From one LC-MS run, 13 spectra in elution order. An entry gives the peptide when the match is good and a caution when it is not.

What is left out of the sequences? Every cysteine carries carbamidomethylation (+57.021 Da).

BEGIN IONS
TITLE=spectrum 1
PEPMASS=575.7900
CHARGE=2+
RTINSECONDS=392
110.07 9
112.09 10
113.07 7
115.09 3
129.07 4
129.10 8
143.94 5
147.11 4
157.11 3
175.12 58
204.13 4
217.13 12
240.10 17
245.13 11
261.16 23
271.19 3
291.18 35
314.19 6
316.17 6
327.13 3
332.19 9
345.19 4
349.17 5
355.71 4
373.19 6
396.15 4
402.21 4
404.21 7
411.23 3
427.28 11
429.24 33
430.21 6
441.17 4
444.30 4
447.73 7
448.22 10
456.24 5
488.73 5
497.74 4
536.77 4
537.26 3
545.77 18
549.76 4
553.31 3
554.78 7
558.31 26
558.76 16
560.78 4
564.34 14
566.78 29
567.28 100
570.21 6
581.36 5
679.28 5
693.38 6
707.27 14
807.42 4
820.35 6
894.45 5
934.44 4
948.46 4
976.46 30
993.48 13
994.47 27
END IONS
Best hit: [Gln->pyro-Glu]-QQSNEHLRR
P(correct): 99%
Calculated monoisotopic mass: 1149.5639 Da; Intensity explained: 58%; Bonds covered: 7 of 8; Taxon: Homo sapiens
Peak identities: 110.07 (imm(H)); 112.09 (imm(R-NH3)); 157.11 (y1-H2O); 175.12 (y1); 240.10 (b2); 291.18 (y4^2+); 314.19 (y2-NH3); 327.13 (b3); 355.71 (y5^2+); 404.21 (y6-NH3^2+); 427.28 (y3-NH3); 441.17 (b4); 444.30 (y3); 447.73 (y7-NH3^2+); 456.24 (y7^2+); 488.73 (b8^2+); 564.34 (y4-NH3); 566.78 (precursor-H2O^2+); 567.28 (precursor-NH3^2+); 570.21 (b5); 581.36 (y4); 679.28 (a6); 693.38 (y5-NH3); 707.27 (b6); 807.42 (y6-NH3); 820.35 (b7); 894.45 (y7-NH3); 948.46 (a8); 976.46 (b8)

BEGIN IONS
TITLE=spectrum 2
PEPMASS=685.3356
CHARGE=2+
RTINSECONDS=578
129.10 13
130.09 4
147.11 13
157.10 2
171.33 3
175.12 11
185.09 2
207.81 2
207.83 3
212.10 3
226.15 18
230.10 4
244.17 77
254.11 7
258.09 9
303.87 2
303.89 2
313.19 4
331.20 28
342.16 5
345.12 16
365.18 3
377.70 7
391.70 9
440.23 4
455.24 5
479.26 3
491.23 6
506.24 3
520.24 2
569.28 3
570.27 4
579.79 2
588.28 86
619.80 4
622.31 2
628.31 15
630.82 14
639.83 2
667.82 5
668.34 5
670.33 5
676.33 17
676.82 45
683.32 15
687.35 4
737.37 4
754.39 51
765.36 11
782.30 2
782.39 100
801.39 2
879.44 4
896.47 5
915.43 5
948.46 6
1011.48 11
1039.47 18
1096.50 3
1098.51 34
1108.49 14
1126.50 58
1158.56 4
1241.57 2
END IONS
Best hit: NPSRNNVPCSPK
P(correct): 99%
Calculated monoisotopic mass: 1368.6568 Da; Intensity explained: 88%; Bonds covered: 10 of 11
Peak identities: 129.10 (y1-H2O); 130.09 (y1-NH3); 147.11 (y1); 157.10 (int PS-CO); 185.09 (int PS); 212.10 (b2); 226.15 (y2-H2O); 230.10 (int PC-CO); 244.17 (y2); 258.09 (int PC); 313.19 (y3-H2O); 331.20 (y3); 342.16 (b6^2+); 345.12 (int PCS); 391.70 (b7^2+); 440.23 (b8^2+); 455.24 (b4); 491.23 (y4); 520.24 (b9^2+); 569.28 (b5); 570.27 (y5-H2O); 579.79 (y10^2+); 588.28 (y5); 619.80 (y11-NH3^2+); 628.31 (y11^2+); 676.33 (precursor-H2O^2+); 676.82 (precursor-NH3^2+); 683.32 (b6); 687.35 (y6); 754.39 (a7); 765.36 (b7-NH3); 782.39 (b7); 801.39 (y7); 879.44 (b8); 915.43 (y8); 1011.48 (a9); 1039.47 (b9); 1098.51 (a10); 1108.49 (b10-H2O); 1126.50 (b10); 1158.56 (y10)

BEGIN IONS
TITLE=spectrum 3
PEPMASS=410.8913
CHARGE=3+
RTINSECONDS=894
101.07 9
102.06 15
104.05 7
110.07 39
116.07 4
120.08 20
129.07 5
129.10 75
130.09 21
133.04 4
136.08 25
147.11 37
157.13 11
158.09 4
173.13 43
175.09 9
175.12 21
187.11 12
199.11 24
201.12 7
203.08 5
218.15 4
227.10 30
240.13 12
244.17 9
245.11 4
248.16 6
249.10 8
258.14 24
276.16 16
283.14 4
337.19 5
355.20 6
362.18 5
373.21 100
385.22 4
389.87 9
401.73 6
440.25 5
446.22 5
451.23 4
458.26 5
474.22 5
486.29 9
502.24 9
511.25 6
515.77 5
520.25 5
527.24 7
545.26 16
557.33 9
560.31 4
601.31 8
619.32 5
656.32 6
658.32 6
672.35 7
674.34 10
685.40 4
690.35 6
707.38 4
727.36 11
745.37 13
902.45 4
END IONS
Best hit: SLKESEALPEK
P(correct): 99%
Calculated monoisotopic mass: 1229.6503 Da; Intensity explained: 59%; Bonds covered: 8 of 10; Taxon: Homo sapiens
Peak identities: 102.06 (imm(E)); 129.10 (y1-H2O); 130.09 (y1-NH3); 147.11 (y1); 173.13 (a2); 187.11 (y3^2+); 199.11 (int PE-CO); 201.12 (b2); 227.10 (int PE); 258.14 (y2-H2O); 276.16 (y2); 355.20 (y3-H2O); 373.21 (y3); 440.25 (b4-H2O); 458.26 (b4); 474.22 (int KESE); 486.29 (y4); 515.77 (y9^2+); 557.33 (y5); 656.32 (b6-H2O); 674.34 (b6); 727.36 (b7-H2O); 745.37 (b7); 902.45 (y8)

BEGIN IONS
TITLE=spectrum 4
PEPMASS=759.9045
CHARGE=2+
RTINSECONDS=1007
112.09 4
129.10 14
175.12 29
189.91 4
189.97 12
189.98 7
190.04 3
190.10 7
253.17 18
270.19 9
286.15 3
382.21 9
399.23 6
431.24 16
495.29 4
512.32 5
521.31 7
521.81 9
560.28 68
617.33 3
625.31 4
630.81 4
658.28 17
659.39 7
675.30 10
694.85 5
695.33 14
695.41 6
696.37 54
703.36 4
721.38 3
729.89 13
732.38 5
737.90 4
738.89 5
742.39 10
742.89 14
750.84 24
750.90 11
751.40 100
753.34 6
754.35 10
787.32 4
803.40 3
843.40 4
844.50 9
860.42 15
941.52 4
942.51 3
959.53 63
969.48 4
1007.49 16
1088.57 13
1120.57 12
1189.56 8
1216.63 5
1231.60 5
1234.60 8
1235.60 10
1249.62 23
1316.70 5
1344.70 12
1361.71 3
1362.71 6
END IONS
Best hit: LRELFGKDEQQR
P(correct): 99%
Calculated monoisotopic mass: 1517.7950 Da; Intensity explained: 65%; Bonds covered: 11 of 11; Taxon: Homo sapiens
Peak identities: 112.09 (imm(R-NH3)); 175.12 (y1); 253.17 (b2-NH3); 270.19 (b2); 286.15 (y2-NH3); 382.21 (b3-NH3); 399.23 (b3); 431.24 (y3); 495.29 (b4-NH3); 512.32 (b4); 560.28 (y4); 625.31 (y10^2+); 658.28 (y5-NH3); 659.39 (b5); 675.30 (y5); 694.85 (y11-NH3^2+); 703.36 (y11^2+); 750.90 (precursor-H2O^2+); 751.40 (precursor-NH3^2+); 803.40 (y6); 843.40 (y7-NH3); 844.50 (b7); 860.42 (y7); 941.52 (b8-H2O); 942.51 (b8-NH3); 959.53 (b8); 1007.49 (y8); 1088.57 (b9); 1120.57 (y9); 1216.63 (b10); 1231.60 (y10-H2O); 1249.62 (y10); 1316.70 (a11); 1344.70 (b11)

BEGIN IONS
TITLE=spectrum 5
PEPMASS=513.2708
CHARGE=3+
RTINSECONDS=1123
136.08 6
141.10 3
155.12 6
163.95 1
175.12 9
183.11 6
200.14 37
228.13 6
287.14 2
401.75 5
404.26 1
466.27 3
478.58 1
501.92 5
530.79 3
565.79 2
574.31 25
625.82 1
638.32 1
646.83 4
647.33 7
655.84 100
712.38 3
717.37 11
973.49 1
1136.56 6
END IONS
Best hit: NIYSEELRETKR
P(correct): 99%
Calculated monoisotopic mass: 1536.7896 Da; Intensity explained: 83%; Bonds covered: 8 of 11; Taxon: Homo sapiens
Peak identities: 136.08 (imm(Y)); 175.12 (y1); 200.14 (a2); 228.13 (b2); 401.75 (y6^2+); 404.26 (y3); 466.27 (y7^2+); 530.79 (y8^2+); 565.79 (y9-NH3^2+); 574.31 (y9^2+); 646.83 (y10-H2O^2+); 647.33 (y10-NH3^2+); 655.84 (y10^2+); 712.38 (y11^2+)

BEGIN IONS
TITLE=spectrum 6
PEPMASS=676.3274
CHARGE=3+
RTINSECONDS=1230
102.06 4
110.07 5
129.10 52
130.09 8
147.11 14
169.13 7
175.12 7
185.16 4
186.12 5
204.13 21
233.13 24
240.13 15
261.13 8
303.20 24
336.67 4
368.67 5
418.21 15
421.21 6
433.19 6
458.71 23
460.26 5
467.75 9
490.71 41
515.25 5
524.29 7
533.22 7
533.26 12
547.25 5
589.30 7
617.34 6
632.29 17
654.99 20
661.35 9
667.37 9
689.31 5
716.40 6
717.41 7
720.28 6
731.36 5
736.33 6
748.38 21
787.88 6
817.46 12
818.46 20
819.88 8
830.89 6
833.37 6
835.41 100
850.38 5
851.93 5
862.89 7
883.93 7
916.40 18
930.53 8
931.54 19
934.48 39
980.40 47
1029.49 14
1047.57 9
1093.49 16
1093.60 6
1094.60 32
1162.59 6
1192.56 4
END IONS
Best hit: M[Oxidation]LKAEM[Oxidation]EDLVSSKDDVGK
P(correct): 99%
Calculated monoisotopic mass: 2025.9599 Da; Intensity explained: 69%; Bonds covered: 15 of 17; Taxon: Homo sapiens
Peak identities: 102.06 (imm(E)); 129.10 (y1-H2O); 130.09 (y1-NH3); 147.11 (y1); 186.12 (y2-H2O); 204.13 (y2); 233.13 (a2); 261.13 (b2); 303.20 (y3); 368.67 (b6^2+); 418.21 (y8^2+); 433.19 (b7^2+); 460.26 (b4); 467.75 (y9^2+); 490.71 (b8^2+); 515.25 (y5-H2O); 524.29 (y10^2+); 533.26 (y5); 547.25 (b9^2+); 589.30 (b5); 654.99 (precursor-CH4SO^3+); 661.35 (y6); 731.36 (y7-NH3); 736.33 (b6); 748.38 (y7); 787.88 (y15-CH4SO^2+); 819.88 (y15^2+); 835.41 (y8); 851.93 (y16-CH4SO^2+); 862.89 (b15^2+); 883.93 (y16^2+); 934.48 (y9); 980.40 (b8); 1029.49 (b9-CH4SO); 1047.57 (y10); 1093.49 (b9); 1162.59 (y11); 1192.56 (b10)
Another precursor seems to contribute: EKYLTVQNTVR, charge 2, m/z 675.87; its peaks: 175.12 (y1); 421.21 (b3); 617.34 (y5); 716.40 (y6); 930.53 (y8); 1093.60 (y9)

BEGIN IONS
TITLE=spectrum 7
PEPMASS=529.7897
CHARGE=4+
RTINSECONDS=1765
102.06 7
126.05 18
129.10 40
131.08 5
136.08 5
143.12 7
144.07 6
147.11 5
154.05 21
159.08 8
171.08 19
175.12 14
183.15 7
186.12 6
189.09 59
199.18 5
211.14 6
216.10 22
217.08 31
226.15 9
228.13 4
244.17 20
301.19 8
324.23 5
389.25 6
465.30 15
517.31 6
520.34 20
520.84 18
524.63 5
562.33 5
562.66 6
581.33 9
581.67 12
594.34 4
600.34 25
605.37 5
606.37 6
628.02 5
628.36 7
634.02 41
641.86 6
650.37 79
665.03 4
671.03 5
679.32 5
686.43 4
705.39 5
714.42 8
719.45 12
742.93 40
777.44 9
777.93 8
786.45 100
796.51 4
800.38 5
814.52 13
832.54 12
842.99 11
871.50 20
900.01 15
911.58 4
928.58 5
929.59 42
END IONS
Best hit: SETGGLSGKPLRDLSTQTIR
P(correct): 99%
Calculated monoisotopic mass: 2115.1284 Da; Intensity explained: 63%; Bonds covered: 12 of 19; Taxon: Homo sapiens
Peak identities: 102.06 (imm(E)); 131.08 (int TG-CO); 159.08 (int TG); 175.12 (y1); 183.15 (int PL-CO); 186.12 (y3-H2O^2+); 189.09 (a2); 211.14 (int PL); 216.10 (int TGG); 217.08 (b2); 226.15 (int KP); 228.13 (int GGL); 389.25 (y3); 517.31 (y4); 524.63 (y14^3+); 562.33 (y15^3+); 562.66 (y15^3+ M+1); 581.33 (y16^3+); 581.67 (y16^3+ M+1); 600.34 (y17^3+); 634.02 (y18^3+); 641.86 (y11-NH3^2+); 650.37 (y11^2+); 705.39 (y6); 714.42 (y12^2+); 742.93 (y13^2+); 777.44 (y14-H2O^2+); 777.93 (y14-NH3^2+); 786.45 (y14^2+); 800.38 (b9-NH3); 842.99 (y15^2+); 871.50 (y16^2+); 900.01 (y17^2+)

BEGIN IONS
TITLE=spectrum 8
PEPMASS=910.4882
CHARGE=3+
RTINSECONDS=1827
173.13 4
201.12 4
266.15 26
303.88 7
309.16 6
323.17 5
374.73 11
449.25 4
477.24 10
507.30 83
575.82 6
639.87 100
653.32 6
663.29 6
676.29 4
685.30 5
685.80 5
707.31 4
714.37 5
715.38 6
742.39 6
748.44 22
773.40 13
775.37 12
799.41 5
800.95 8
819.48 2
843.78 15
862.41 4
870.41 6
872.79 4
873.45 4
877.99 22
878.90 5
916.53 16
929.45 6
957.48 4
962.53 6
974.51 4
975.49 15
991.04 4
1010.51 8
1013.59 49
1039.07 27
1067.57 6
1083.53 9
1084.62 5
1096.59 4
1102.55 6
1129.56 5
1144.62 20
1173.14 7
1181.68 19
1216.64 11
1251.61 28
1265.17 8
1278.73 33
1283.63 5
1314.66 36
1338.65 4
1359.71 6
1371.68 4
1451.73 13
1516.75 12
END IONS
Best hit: ISPSGPGGPGPAPGPGPAPPAPPAPPPRGPK
P(correct): 99%
Calculated monoisotopic mass: 2728.4449 Da; Intensity explained: 70%; Bonds covered: 17 of 30; Taxon: Homo sapiens
Peak identities: 173.13 (a2); 201.12 (b2); 266.15 (int PAP); 309.16 (int PGGP); 323.17 (int PGPA); 374.73 (y7^2+); 477.24 (int PGPAPG); 507.30 (y10^2+); 639.87 (y13^2+); 653.32 (b8); 748.44 (y7); 800.95 (y17^2+); 819.48 (y8); 843.78 (y29^3+); 872.79 (y30^3+); 877.99 (y19^2+); 916.53 (y9); 957.48 (b12-H2O); 975.49 (b12); 1013.59 (y10); 1039.07 (y23^2+); 1067.57 (y24^2+); 1084.62 (y11); 1129.56 (b14); 1144.62 (y26^2+); 1173.14 (y27^2+); 1181.68 (y12); 1216.64 (y28^2+); 1265.17 (y29^2+); 1278.73 (y13); 1283.63 (b16); 1451.73 (b18)

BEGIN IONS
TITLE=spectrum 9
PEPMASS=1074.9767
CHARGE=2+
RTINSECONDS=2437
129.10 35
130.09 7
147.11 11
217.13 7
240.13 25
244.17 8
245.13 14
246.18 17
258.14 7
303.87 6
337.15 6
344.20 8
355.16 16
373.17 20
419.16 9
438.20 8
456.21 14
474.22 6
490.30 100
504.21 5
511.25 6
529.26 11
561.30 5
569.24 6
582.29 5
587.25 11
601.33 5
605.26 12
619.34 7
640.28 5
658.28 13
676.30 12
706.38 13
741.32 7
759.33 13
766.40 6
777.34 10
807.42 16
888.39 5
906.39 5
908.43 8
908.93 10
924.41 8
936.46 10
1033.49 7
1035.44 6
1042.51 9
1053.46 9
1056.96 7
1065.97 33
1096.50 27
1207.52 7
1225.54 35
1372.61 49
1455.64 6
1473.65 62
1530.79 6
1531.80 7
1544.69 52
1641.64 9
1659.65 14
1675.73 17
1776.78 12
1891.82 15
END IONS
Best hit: EKDTMATFECETSEPFVK
P(correct): 99%
Calculated monoisotopic mass: 2147.9391 Da; Intensity explained: 85%; Bonds covered: 15 of 17; Taxon: Homo sapiens
Peak identities: 129.10 (y1-H2O); 130.09 (y1-NH3); 147.11 (y1); 217.13 (int PF-CO); 240.13 (b2-H2O); 245.13 (int PF); 246.18 (y2); 258.14 (b2); 344.20 (int PFV); 355.16 (b3-H2O); 373.17 (b3); 419.16 (int DTMA); 456.21 (b4-H2O); 474.22 (b4); 490.30 (y4); 587.25 (b5-H2O); 601.33 (y5-H2O); 605.26 (b5); 619.34 (y5); 658.28 (b6-H2O); 676.30 (b6); 706.38 (y6); 759.33 (b7-H2O); 777.34 (b7); 807.42 (y7); 906.39 (b8-H2O); 924.41 (b8); 936.46 (y8); 1035.44 (b9-H2O); 1053.46 (b9); 1065.97 (precursor-H2O^2+); 1096.50 (y9); 1207.52 (y10-H2O); 1225.54 (y10); 1372.61 (y11); 1455.64 (y12-H2O); 1473.65 (y12); 1544.69 (y13); 1641.64 (b14-H2O); 1659.65 (b14); 1675.73 (y14); 1776.78 (y15); 1891.82 (y16)

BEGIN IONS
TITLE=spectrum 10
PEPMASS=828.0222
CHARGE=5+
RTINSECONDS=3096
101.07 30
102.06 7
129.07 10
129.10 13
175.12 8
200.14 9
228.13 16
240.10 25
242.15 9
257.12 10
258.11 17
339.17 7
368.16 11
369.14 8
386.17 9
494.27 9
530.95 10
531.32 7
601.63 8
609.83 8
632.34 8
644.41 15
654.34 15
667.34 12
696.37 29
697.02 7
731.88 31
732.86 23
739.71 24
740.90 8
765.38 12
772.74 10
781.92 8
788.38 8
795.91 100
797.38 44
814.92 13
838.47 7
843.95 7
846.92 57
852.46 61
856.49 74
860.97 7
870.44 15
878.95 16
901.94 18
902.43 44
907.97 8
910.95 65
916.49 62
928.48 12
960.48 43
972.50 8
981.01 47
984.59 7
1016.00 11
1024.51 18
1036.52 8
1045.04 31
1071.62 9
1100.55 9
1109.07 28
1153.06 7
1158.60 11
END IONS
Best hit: KVHEEEIRELQAQLQEQQVQVEMDM[Oxidation]SKPDLTAALR
P(correct): 95%
Calculated monoisotopic mass: 4135.0678 Da; Intensity explained: 92%; Bonds covered: 20 of 34; Taxon: Homo sapiens
Peak identities: 101.07 (imm(Q)); 102.06 (imm(E)); 175.12 (y1); 200.14 (int QV-CO); 228.13 (int QV); 240.10 (int QE-H2O); 242.15 (int LQ); 257.12 (int QQ); 258.11 (int QE); 368.16 (int QEQ-H2O); 386.17 (int QEQ); 494.27 (b4); 530.95 (b13^3+); 531.32 (y5); 609.83 (y11^2+); 632.34 (b10^2+); 644.41 (y6); 654.34 (b16^3+); 667.34 (y12^2+); 696.37 (b11^2+); 697.02 (b17^3+); 731.88 (b12^2+); 732.86 (y13^2+); 739.71 (b18^3+); 765.38 (y14-CH4SO^2+); 772.74 (b19^3+); 788.38 (y14-H2O^2+); 795.91 (b13^2+); 797.38 (y14^2+); 814.92 (y15-CH4SO^2+); 843.95 (b14-NH3^2+); 846.92 (y15^2+); 852.46 (b14^2+); 856.49 (y8); 878.95 (y16-CH4SO^2+); 901.94 (y16-H2O^2+); 902.43 (y16-NH3^2+); 907.97 (b15-NH3^2+); 910.95 (y16^2+); 916.49 (b15^2+); 928.48 (y17-CH4SO^2+); 960.48 (y17^2+); 972.50 (b16-NH3^2+); 981.01 (b16^2+); 1016.00 (y18-NH3^2+); 1024.51 (y18^2+); 1036.52 (b17-NH3^2+); 1045.04 (b17^2+); 1100.55 (b18-NH3^2+); 1109.07 (b18^2+); 1153.06 (y20^2+); 1158.60 (b19^2+)

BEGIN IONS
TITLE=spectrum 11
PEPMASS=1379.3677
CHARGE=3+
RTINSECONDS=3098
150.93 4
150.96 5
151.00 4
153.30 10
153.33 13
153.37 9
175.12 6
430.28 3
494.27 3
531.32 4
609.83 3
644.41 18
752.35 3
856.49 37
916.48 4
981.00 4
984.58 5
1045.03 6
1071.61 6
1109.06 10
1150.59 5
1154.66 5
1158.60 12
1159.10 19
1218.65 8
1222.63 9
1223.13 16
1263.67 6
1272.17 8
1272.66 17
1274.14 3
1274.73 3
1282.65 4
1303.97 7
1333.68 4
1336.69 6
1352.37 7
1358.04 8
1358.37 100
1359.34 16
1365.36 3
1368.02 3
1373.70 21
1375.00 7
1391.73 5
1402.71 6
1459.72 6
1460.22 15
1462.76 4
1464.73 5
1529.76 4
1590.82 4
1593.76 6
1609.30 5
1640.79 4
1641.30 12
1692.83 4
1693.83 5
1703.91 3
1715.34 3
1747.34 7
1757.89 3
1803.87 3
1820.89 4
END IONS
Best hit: KVHEEEIRELQAQLQEQQVQVEMDM[Oxidation]SKPDLTAALR
P(correct): 99%
Calculated monoisotopic mass: 4135.0678 Da; Intensity explained: 59%; Bonds covered: 25 of 34; Taxon: Homo sapiens
Peak identities: 175.12 (y1); 430.28 (y4); 494.27 (b4); 531.32 (y5); 609.83 (y11^2+); 644.41 (y6); 752.35 (b6); 856.49 (y8); 916.48 (b15^2+); 981.00 (b16^2+); 984.58 (y9); 1045.03 (b17^2+); 1071.61 (y10); 1109.06 (b18^2+); 1150.59 (b9); 1154.66 (y11-CH4SO); 1158.60 (b19^2+); 1159.10 (b19^2+ M+1); 1218.65 (y11); 1222.63 (b20^2+); 1223.13 (b20^2+ M+1); 1263.67 (b10); 1272.17 (b21^2+); 1272.66 (b21^2+ M+1); 1333.68 (y12); 1336.69 (b22^2+); 1373.70 (precursor-NH3^3+); 1391.73 (b11); 1459.72 (b24^2+); 1460.22 (b24^2+ M+1); 1462.76 (b12); 1464.73 (y13); 1529.76 (y14-CH4SO); 1590.82 (b13); 1593.76 (y14); 1640.79 (b27^2+); 1641.30 (b27^2+ M+1); 1692.83 (y15); 1693.83 (y15 M+1); 1703.91 (b14); 1803.87 (y16-NH3); 1820.89 (y16)

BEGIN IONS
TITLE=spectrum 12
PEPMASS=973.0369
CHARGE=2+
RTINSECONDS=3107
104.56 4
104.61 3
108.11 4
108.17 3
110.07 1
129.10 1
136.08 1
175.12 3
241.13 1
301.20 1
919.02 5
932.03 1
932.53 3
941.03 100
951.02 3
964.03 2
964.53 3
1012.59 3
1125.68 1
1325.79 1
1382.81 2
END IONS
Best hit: TRNTM[Oxidation]SLLAANNLLAGLR
P(correct): 60%
Peak identities: 175.12 (y1); 241.13 (b2-NH3); 941.03 (precursor-CH4SO^2+); 964.03 (precursor-H2O^2+); 964.53 (precursor-NH3^2+); 1012.59 (y10); 1125.68 (y11); 1325.79 (y13)

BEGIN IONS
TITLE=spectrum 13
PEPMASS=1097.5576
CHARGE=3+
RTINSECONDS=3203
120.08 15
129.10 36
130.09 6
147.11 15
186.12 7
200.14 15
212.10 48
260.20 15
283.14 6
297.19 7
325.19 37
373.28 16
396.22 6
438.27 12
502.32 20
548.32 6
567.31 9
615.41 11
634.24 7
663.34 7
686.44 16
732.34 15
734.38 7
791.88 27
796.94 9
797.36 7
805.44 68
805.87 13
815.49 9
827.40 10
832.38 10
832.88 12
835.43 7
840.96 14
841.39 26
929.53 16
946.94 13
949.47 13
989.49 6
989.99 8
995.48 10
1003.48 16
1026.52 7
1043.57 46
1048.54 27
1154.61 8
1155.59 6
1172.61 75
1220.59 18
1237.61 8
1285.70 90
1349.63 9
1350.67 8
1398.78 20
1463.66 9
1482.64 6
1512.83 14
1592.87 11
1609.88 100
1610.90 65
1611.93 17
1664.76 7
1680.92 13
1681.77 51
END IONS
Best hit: AKYGKDATNVGDEGGFAPNILENNEALELLK
P(correct): 99%
Calculated monoisotopic mass: 3289.6467 Da; Intensity explained: 84%; Bonds covered: 25 of 30; Taxon: Homo sapiens
Peak identities: 120.08 (imm(F)); 129.10 (y1-H2O); 130.09 (y1-NH3); 147.11 (y1); 186.12 (int GK); 200.14 (b2); 212.10 (int PN); 260.20 (y2); 283.14 (int APN); 325.19 (int PNI); 373.28 (y3); 396.22 (int APNI); 438.27 (int PNIL); 502.32 (y4); 548.32 (b5); 567.31 (int PNILE); 615.41 (y5); 663.34 (b6); 686.44 (y6); 732.34 (b15^2+); 734.38 (b7); 796.94 (y14-NH3^2+); 797.36 (b16-NH3^2+); 805.44 (y14^2+); 805.87 (b16^2+); 815.49 (y7); 832.38 (b17-H2O^2+); 832.88 (b17-NH3^2+); 835.43 (b8); 840.96 (y15^2+); 841.39 (b17^2+); 929.53 (y8); 946.94 (b19^2+); 949.47 (b9); 1003.48 (b20^2+); 1043.57 (y9); 1048.54 (b10); 1154.61 (y10-H2O); 1155.59 (y10-NH3); 1172.61 (y10); 1220.59 (b12); 1285.70 (y11); 1349.63 (b13); 1398.78 (y12); 1512.83 (y13); 1609.88 (y14); 1664.76 (b17-NH3); 1680.92 (y15); 1681.77 (b17)

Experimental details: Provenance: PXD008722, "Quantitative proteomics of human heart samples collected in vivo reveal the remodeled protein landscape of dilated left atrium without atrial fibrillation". The sample was obtained from Homo sapiens. Recorded for this sample: material: right atrium biopsy; clinical group: mitral valve regurgitation; fraction: 7. Cleavage enzyme: trypsin. These are HCD spectra acquired on Q Exactive.